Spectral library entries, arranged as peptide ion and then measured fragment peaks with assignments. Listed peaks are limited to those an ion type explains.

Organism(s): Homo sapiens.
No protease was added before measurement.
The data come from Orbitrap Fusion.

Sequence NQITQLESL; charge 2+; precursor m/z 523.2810
102.0549: 21 (immonium E)
132.1018: 53 (y1)
197.1285: 12 (IT-H2O internal)
201.1234: 24 (y2-H2O)
215.1393: 11 (IT internal)
219.1339: 81 (y2)
226.0823: 27 (b2-NH3)
230.1138: 23 (TQ internal)
242.1504: 9 (QI internal)
243.1086: 100 (b2)
243.1344: 13 (LE internal)
325.1868: 16 (QIT-H2O internal)
330.1653: 10 (y3-H2O)
339.1657: 10 (b3-NH3)
343.1973: 24 (QIT internal)
356.1928: 60 (b3)
439.2305: 21 (b4-H2O)
440.2148: 9 (b4-NH3)
457.2401: 19 (b4)
567.2847: 18 (b5-H2O)
585.2991: 20 (b5)
681.3570: 10 (b6-NH3)
698.3824: 28 (b6)
Confidence: 99%

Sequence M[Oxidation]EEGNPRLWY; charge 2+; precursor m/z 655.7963
136.0755: 3 (immonium Y)
159.0920: 9 (immonium W)
213.0874: 4 (b2-CH4SO)
249.0906: 13 (a2)
259.0742: 10 (b2-H2O)
734.4009: 100 (y5)
848.4408: 15 (y6)
905.4650: 89 (y7)
1016.4982: 9 (y8-H2O)
1034.5056: 66 (y8)
1163.5492: 12 (y9)
Confidence: 99%

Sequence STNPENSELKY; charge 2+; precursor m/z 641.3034
136.0757: 4 (immonium Y)
161.0921: 13 (a2)
171.0766: 24 (b2-H2O)
182.0817: 6 (y1)
189.0872: 13 (b2)
227.1032: 9 (PE internal)
242.1866: 8 (LK internal)
285.1195: 8 (b3-H2O)
310.1765: 21 (y2)
331.1251: 7 (ENS internal)
341.1461: 21 (NPE internal)
423.2601: 9 (y3)
428.1783: 9 (PENS internal)
444.2096: 6 (NSEL internal)
490.2407: 18 (y8++)
529.2255: 8 (b5)
557.2211: 27 (PENSE internal)
639.3361: 8 (y5)
670.3059: 24 (PENSEL internal)
753.3776: 17 (y6)
864.4102: 7 (y7-H2O)
882.4221: 14 (y7)
961.4642: 10 (y8-H2O)
979.4736: 100 (y8)
1093.5182: 16 (y9)
Confidence: 99%